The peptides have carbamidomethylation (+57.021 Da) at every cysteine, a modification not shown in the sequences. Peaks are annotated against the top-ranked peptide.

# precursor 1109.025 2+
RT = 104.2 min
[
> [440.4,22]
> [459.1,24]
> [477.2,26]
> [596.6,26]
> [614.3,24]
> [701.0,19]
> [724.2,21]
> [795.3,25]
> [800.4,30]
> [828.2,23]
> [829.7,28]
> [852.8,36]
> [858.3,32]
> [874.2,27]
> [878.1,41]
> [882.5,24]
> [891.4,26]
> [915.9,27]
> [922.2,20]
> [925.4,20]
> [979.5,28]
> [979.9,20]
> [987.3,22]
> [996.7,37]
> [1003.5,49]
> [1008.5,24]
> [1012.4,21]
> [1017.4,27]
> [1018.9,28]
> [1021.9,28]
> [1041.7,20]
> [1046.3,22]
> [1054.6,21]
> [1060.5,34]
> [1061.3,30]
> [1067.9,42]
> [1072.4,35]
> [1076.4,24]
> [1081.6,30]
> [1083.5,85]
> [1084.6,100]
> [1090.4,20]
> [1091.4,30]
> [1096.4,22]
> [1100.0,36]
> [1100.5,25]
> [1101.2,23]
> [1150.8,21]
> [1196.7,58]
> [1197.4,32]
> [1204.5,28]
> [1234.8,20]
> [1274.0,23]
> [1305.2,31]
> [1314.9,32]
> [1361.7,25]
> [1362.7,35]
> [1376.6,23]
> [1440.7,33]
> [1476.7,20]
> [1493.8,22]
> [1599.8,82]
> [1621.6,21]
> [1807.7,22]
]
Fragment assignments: 596.6 y6; 795.3 y8 +AQ; 882.5 y9 +S; 996.7 y10 +N; 1083.5 y11 +S; 1196.7 y12 +L; 1599.8 y16; 800.4 y16²⁺; 987.3 y19²⁺ +LFI; 1493.8 b14; 1003.5 b9-H2O; 1476.7 b14-NH3; 1100.0 precursor-H2O²⁺
Proposed sequence: EDLFICGSVLSNSAQGFSSAK, almost certain, 99%
Modifications: only the fixed ones; Theoretical neutral mass: 2216.0419 Da; Matched intensity: 27%; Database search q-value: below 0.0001; Protein's organism: Prymnesium parvum

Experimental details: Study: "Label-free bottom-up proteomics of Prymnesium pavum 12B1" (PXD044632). Species sampled: Prymnesium parvum. Sample details: strain: 12B1; material: lyophilized cell pellet; extract: tryptic peptides (urea/SDS lysate). For digestion, trypsin was used. Run on Orbitrap Fusion, fragmented with CID. Fragment masses are of low resolution, good to about 0.5 m/z.